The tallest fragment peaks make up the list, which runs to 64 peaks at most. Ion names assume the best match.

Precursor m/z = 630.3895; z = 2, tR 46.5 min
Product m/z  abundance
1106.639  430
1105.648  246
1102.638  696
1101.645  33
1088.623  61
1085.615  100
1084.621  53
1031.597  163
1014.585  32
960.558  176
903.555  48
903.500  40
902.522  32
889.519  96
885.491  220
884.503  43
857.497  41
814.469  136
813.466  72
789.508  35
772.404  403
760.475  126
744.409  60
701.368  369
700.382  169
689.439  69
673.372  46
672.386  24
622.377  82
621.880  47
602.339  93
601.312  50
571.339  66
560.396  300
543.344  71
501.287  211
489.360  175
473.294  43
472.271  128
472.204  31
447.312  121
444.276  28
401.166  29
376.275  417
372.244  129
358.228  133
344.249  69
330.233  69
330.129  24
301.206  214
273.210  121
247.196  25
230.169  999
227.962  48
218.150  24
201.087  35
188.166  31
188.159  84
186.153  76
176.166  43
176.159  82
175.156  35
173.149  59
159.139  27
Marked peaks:
y1 376.275
y2 447.312
y3 560.396
y4 689.439
b1 358.228
b2 472.271
b3 571.339
b4 700.382
b5 813.466
b6 884.503
a1 330.233
a2 444.276
a3 543.344
a4 672.386
prec-NH3++ 621.880
cleaved tag 230.169
Hits:
1. [TMT6plex]-QNVELAK[TMT6plex] (prob. 98%)
Mods: a TMT 6/10/11-plex tag on the N-terminus and a TMT 6/10/11-plex tag on K7 | Elemental formula: C50[13C]8H100N12[15N]2O16 | Error: -0.5 ppm | Backbone bonds with an ion: 6 of 6 | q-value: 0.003 | Protein match: Large ribosomal subunit protein uL4 (RpL4, P09180) | Taxon: Drosophila melanogaster | Precursor neutral mass: 1258.764 Da | Stretches of unproven order: none

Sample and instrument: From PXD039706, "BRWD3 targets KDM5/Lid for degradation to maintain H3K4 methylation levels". The sample under study is from Drosophila melanogaster. Sample details: material: embryos; time: 18-24 h after egg laying; extract: anti-HA immunoprecipitation; mixed conditions: BRWD3-HA IP and Oregon-R control IP, 3 replicates each. The protease used was trypsin. Run on Orbitrap Fusion, fragmented with HCD.